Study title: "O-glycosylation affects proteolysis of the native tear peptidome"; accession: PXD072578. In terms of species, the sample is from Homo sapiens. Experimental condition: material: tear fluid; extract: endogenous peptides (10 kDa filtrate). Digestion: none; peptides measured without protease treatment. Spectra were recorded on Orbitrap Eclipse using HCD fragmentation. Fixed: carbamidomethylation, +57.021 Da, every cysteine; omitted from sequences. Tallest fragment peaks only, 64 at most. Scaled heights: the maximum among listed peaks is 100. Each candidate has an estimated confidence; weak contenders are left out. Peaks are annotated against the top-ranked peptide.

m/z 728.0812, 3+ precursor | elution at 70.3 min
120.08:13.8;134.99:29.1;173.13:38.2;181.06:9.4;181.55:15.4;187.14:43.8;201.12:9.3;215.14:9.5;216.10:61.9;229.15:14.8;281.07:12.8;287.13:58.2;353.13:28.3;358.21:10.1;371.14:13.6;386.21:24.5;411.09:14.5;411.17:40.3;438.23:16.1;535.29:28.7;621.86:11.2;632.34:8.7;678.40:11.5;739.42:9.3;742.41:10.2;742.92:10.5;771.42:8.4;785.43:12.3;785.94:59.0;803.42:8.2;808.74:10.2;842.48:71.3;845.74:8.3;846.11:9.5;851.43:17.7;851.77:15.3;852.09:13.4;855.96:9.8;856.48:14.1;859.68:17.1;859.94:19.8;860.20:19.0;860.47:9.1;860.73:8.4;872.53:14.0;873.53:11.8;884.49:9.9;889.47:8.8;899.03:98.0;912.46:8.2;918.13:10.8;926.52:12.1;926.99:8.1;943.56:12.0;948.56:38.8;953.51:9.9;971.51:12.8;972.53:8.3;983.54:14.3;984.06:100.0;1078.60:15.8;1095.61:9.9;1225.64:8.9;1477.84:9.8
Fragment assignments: imm(F) (120.08); b(2) (216.10); b(3) (287.13); a(4) (358.21); b(4) (386.21); y(10)(2+) (621.86); y(11)(2+) (678.40); y(6)-17 (739.42); y(12)(2+) (742.41); y(13)(2+) (785.94); y(14)(2+) (842.48); y(15)(2+) (899.03); y(16)(2+) (948.56); y(9)-17 (1078.60); y(9) (1095.61)
Top hit: SQAVILSQLFPLESIRQPR
Certainty: very strong
Calculated monoisotopic mass: 2181.2270 Da
Error: -2.4 ppm
Explained intensity: 39%
Bonds covered: 9 of 18
Protein's organism: Homo sapiens
Observed mass: 2181.222 Da
Order not fixed by the main ion series: S1-Q2, P11-R19